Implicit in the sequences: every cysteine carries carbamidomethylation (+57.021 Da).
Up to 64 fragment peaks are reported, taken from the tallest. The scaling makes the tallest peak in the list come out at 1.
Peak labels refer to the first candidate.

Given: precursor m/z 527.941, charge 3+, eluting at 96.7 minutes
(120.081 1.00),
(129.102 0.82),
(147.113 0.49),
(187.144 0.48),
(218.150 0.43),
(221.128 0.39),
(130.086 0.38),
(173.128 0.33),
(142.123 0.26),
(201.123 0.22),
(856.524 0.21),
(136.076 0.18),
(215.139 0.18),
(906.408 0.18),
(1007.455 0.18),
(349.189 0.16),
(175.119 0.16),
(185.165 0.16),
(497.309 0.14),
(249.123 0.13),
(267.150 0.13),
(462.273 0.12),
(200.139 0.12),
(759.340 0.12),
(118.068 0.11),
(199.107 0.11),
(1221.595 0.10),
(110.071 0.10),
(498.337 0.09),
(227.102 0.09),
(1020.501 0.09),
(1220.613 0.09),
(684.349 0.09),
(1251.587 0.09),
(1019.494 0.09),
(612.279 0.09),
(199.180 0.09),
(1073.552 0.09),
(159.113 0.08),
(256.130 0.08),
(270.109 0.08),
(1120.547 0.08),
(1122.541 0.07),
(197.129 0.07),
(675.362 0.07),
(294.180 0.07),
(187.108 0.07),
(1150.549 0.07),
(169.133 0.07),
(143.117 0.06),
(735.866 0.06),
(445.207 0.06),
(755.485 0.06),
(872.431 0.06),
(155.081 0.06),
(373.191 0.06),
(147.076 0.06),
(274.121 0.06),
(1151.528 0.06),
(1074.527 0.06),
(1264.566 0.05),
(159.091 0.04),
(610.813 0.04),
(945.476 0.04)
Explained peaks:
m/z 120.081: imm F
m/z 129.102: y1-H2O
m/z 147.113: y1
m/z 187.144: a2
m/z 218.150: y2
m/z 130.086: y1-NH3
m/z 201.123: y2-NH3
m/z 215.139: b2
m/z 349.189: y3
m/z 462.273: y4
m/z 200.139: y2-H2O
m/z 1220.613: y10
m/z 684.349: y11++
m/z 1073.552: y9
m/z 1120.547: b9
m/z 197.129: b2-H2O
m/z 610.813: y10++
m/z 945.476: y8
Call: ITFFQDRPDIMAK (prob. 99%)
Mods: none; Theoretical neutral mass: 1580.8021 Da; From protein: Puromycin-sensitive aminopeptidase (GLYMA_08G015900, A0A0R0IPA5); Measured neutral mass: 1580.801 Da; Order not fixed by the main ion series: I1-T2, D6-D9

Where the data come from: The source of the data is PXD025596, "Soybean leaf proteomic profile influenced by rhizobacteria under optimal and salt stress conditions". In terms of species, the sample is from Glycine max. The sample: material: leaf; setting: growth chamber, vermiculite; time: 28 days after planting. Peptides were generated by digestion with trypsin. Mass spectrometer used: Q Exactive HF.